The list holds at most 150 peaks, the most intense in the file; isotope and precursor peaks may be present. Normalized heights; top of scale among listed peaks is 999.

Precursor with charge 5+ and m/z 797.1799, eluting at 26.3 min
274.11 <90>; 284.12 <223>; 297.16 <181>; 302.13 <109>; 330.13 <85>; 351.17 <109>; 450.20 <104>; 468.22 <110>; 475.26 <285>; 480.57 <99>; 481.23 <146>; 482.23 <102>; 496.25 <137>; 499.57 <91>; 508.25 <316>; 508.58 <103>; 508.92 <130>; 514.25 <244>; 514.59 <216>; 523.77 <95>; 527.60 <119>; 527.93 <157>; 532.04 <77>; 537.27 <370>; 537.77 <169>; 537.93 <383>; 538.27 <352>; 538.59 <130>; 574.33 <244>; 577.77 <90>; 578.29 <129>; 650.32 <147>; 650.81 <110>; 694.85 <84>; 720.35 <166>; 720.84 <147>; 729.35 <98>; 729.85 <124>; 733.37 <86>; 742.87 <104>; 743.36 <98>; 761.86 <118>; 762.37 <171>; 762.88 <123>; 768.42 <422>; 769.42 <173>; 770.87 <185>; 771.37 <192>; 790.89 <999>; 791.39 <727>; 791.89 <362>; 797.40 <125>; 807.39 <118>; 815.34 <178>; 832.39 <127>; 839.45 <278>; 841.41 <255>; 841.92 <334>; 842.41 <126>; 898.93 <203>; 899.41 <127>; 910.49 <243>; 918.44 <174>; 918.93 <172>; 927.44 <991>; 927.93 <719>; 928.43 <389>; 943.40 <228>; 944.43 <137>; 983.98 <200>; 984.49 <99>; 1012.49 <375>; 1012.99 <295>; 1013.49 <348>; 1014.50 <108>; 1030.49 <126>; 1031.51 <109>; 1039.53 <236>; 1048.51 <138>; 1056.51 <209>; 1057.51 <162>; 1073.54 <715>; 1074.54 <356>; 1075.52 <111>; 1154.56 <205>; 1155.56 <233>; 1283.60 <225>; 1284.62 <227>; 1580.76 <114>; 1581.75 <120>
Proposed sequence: [Delta:H(2)C(2)]-QAAAQPHTEIPEGTTAEEAGIGDTPSLEDEAAGHVTQAR
Match confidence: leaning, 75%
Also possible: none found
Measured neutral mass: 3980.863 Da
Labelled peaks: y4+ at 475.26; y5+ +V at 574.33; y7+ +GH at 768.42; y8+ +A at 839.45; y9+ +A at 910.49; y10+ +E at 1039.53; y11+ +D at 1154.56; y12+ +E at 1283.60; y15+ +PSL at 1580.76; y15++ at 790.89; y15+++ at 527.60; y16++ +T at 841.41; y17++ +D at 898.93; y18++ +G at 927.44; y19++ +I at 983.98; y20++ +G at 1012.49; b3+ +[Delta:H(2)C(2)]-QAA at 297.16; b5+ +AQ at 496.25; b10+ at 1073.54; b10++ at 537.27; b12++ +PE at 650.32; b14++ +GT at 729.35; b18++ at 944.43; y16-H2O++ at 832.39; y18-H2O++ at 918.44; b4-NH3+ at 351.17; b10-NH3+ at 1056.51; b14-H2O++ at 720.35; b14-NH3++ at 720.84; b15-H2O++ at 770.87; b15-NH3++ at 771.37; int. GDT at 274.11; int. PEG at 284.12; int. AEE at 330.13; y15+++ M+1 at 527.93; b10++ M+1 at 537.77; b14++ M+1 at 729.85; y7+ M+1 at 769.42; y15++ M+1 at 791.39; y15++ M+2 at 791.89; y16++ M+1 at 841.92; y16++ M+2 at 842.41; y18++ M+1 at 927.93; y18++ M+2 at 928.43; y20++ M+1 at 1012.99; y20++ M+2 at 1013.49; b10-NH3+ M+1 at 1057.51; b10+ M+1 at 1074.54; y11+ M+1 at 1155.56

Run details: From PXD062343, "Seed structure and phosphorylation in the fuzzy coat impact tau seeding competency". Organism(s): Homo sapiens. In vitro kinase reaction (2.5 h, 30 °C); SDS-PAGE band excised, reduced, alkylated, in-gel trypsin digest; nano C18 LC (30 min gradient) on Orbitrap Exploris 480, DDA with HCD; phosphosite search with Proteome Discoverer. Experimental condition: treatment: SAPK4 (MAPK13) kinase. The digesting enzyme was trypsin. Setup: Orbitrap Exploris 480, HCD.